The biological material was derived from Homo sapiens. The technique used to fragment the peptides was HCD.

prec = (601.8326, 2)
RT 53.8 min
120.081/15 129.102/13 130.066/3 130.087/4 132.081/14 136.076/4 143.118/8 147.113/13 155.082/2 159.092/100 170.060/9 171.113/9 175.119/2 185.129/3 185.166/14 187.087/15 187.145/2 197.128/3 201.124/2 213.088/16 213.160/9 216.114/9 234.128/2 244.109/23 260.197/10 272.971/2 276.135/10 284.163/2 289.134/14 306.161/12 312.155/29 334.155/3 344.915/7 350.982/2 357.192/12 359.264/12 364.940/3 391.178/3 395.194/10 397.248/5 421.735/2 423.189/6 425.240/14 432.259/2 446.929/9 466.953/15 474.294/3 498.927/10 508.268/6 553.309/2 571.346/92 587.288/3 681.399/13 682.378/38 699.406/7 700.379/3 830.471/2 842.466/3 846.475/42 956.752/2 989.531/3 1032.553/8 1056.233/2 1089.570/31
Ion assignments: 147.11 (y1+); 260.20 (y2+); 359.26 (y3+); 474.29 (y4+); 571.35 (y5+); 699.41 (y6+); 846.48 (y7+); 1032.55 (y8+); 1089.57 (y9+); 171.11 (b2+); 357.19 (b3+); 129.10 (y1-H2O+); 130.09 (y1-NH3+); 681.40 (y6-H2O+); 682.38 (y6-NH3+); 508.27 (y8-NH3++); 143.12 (a2+); 185.17 (int(VL-CO)); 213.09 (int(PD)); 213.16 (int(VL)); 216.11 (int(GW-CO)); 244.11 (int(GW)); 276.14 (int(FQ)); 306.16 (int(WF-CO)); 312.16 (int(PDV)); 334.16 (int(WF)); 391.18 (int(GWF)); 425.24 (int(PDVL)); 120.08 (Imm-F); 159.09 (Imm-W)
Possible sequences:
- IGWFQPDVLK (confidence 0.99)
Modified residues: none; Formula: C59H87N13O14; Calculated monoisotopic mass: 1201.6495 Da; Explained intensity: 77%; Cleavages seen: 9 of 9; Protein: BPI fold-containing family B member 1 (BPIFB1, Q8TDL5); Location: 414-423; Organism: Homo sapiens; Precursor neutral mass: 1201.651 Da; Order taken from the database: none